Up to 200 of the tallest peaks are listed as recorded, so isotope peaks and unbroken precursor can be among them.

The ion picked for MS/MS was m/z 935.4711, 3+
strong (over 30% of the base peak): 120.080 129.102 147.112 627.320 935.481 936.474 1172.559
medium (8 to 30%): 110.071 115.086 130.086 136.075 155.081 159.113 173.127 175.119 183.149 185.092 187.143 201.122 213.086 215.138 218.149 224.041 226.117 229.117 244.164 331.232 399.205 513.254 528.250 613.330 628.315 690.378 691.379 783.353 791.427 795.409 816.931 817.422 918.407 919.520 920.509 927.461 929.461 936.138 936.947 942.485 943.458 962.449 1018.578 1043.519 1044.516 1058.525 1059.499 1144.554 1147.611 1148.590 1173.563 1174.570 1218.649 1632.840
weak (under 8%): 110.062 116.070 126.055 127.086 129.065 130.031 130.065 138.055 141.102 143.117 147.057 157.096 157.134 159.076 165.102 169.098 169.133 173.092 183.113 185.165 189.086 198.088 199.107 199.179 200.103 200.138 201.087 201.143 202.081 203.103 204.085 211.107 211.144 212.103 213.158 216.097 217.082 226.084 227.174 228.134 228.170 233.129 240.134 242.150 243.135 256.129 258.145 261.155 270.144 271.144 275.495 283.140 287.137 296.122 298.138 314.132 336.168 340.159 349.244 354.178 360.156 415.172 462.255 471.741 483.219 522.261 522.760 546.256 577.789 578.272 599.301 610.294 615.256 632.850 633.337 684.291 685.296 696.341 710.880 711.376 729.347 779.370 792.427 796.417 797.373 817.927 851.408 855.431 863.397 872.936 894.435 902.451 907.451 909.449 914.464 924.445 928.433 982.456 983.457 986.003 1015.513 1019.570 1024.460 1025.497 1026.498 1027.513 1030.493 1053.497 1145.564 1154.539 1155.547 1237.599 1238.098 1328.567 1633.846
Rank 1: NRQEVPAFTEPDTTAEVKTPFDLAK (confidence 0.99)
Monoisotopic mass: 2803.4028 Da; Error: -4.1 ppm; Backbone bonds with an ion: 17 of 24; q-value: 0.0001; Protein match: Activating signal cointegrator 1 (TRIP4, Q15650); Protein's organism: Homo sapiens; Observed mass: 2803.391 Da
Peak identities:
120.080 immonium F
129.102 y(1)-H2O
130.086 y(1)-NH3
141.102 internal-PA-CO
147.112 y(1)
155.081 internal-TA-H2O
169.098 internal-PA
173.092 internal-TA
185.092 internal-PD-CO
189.086 internal-DT-CO
199.107 internal-TP
200.138 y(2)-H2O
201.087 internal-AE
201.122 y(2)-NH3
203.103 internal-TT
211.107 internal-EV-H2O
213.086 internal-PD
217.082 internal-DT
218.149 y(2)
228.170 internal-VK
229.117 internal-EV
296.122 internal-PDT-H2O
314.132 internal-PDT
331.232 y(3)
354.178 b(6)-NH3++
360.156 internal-PFD
399.205 b(3)
471.741 b(8)++
513.254 b(9)-H2O++
522.261 b(9)++
522.760 b(9)++ isotope
528.250 b(4)
546.256 internal-PAFTE
577.789 b(10)-H2O++
578.272 b(10)-NH3++
610.294 b(5)-NH3
615.256 internal-PDTTAE
627.320 b(5)
690.378 y(6)
691.379 y(6) isotope
710.880 y(13)++
711.376 y(13)++ isotope
791.427 y(7)
792.427 y(7) isotope
795.409 b(7)
796.417 b(7) isotope
816.931 y(15)++
872.936 y(16)-NH3++
919.520 y(8)
929.461 p-H2O+++
942.485 b(8)
943.458 b(17)++
1018.578 y(9)
1025.497 b(9)-H2O
1026.498 b(9)-H2O isotope
1043.519 b(9)
1044.516 b(9) isotope
1147.611 y(10)
1154.539 b(10)-H2O
1155.547 b(10)-NH3
1172.559 b(10)
1173.563 b(10) isotope
1174.570 b(10) 2nd isotope
1218.649 y(11)
1237.599 b(22)++
1238.098 b(22)++ isotope
1632.840 y(15)
1633.846 y(15) isotope

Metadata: Sample: Homo sapiens. Sample details: strain: A549; material: cell lysate immunoprecipitate; extract: anti-FLAG immunoprecipitation. Proteolysis: trypsin. The fragmentation method was HCD, and the measurements were made on Orbitrap Exploris 480.